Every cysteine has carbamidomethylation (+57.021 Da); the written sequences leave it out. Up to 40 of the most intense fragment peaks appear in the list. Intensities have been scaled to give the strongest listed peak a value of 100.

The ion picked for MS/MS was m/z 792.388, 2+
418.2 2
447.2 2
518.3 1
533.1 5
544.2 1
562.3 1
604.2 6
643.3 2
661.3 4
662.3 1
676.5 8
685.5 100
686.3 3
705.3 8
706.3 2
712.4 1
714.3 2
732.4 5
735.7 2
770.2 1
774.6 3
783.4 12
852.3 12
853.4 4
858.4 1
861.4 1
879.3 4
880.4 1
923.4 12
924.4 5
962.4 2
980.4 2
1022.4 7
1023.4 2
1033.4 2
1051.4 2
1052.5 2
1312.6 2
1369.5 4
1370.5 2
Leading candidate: ITPSYVAFTADNER
Est. probability: 99%
Could also be: none close
PTMs: none
Formula: C70H106N18O24
Calculated mass: 1582.7627 Da
Explained intensity: 87%
Backbone bonds with an ion: 7 of 13
Precursor neutral mass: 1582.761 Da
Stretches of unproven order: I1-T2, P3-Y5, D11-R14
Assigned peaks: 533.1 y4; 604.2 y5; 643.3 b6-H2O; 661.3 b6; 662.3 b6 iso1; 676.5 y12-H2O++; 685.5 y12++; 705.3 y6; 706.3 y6 iso1; 732.4 b7; 783.4 precursor-H2O++; 852.3 y7; 853.4 y7 iso1; 879.3 b8; 880.4 b8 iso1; 923.4 y8; 924.4 y8 iso1; 980.4 b9; 1022.4 y9; 1023.4 y9 iso1; 1369.5 y12; 1370.5 y12 iso1

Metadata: The biological source of the sample is Magallana gigas. Experimental condition: material: gill mitochondria; extract: phosphoprotein-enriched mitochondrial proteins. Digestion protease: trypsin. Low-resolution MS/MS; allow 0.5 m/z on fragment masses.